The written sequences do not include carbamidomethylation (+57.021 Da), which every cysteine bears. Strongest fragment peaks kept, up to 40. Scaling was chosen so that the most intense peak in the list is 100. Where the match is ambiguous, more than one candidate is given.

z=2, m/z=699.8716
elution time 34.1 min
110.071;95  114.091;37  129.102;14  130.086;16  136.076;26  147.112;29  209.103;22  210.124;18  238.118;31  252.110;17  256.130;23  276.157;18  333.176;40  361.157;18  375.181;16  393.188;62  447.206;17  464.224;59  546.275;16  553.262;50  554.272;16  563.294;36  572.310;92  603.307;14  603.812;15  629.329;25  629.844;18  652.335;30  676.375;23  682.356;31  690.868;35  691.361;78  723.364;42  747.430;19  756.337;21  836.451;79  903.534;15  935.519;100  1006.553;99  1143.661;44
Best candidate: [Acetyl]-VNHAVLAVGYGEK, probability 99%
Chemical formula: C63H99N17O19
Intensity explained: 82%
Backbone bonds with an ion: 11 of 12
From protein: Pro-cathepsin H (CTSH, P09668)
Protein positions: 279-291
Measured neutral mass: 1397.729 Da
Residues the ladder does not order: G9-Y10
Annotation: y9 = 935.519; y10 = 1006.553; immonium H = 110.071; y11^2+ = 572.310; y8 = 836.451; prec-17^2+ = 691.361; b3 = 393.188; b4 = 464.224; y5 = 553.262; y7 = 723.364; y3 = 333.176; a1 = 114.091; b5 = 563.294; prec-18^2+ = 690.868; b2-18 = 238.118; y6 = 652.335; y1 = 147.112; immonium Y = 136.076; y12^2+ = 629.329; b6 = 676.375; b2 = 256.130; internal HA = 209.103; y2 = 276.157; internal NH = 252.110; b3-18 = 375.181; y1-17 = 130.086; y1-18 = 129.102

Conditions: Sample from Homo sapiens. The proteins were cleaved with trypsin. Fragmentation: HCD.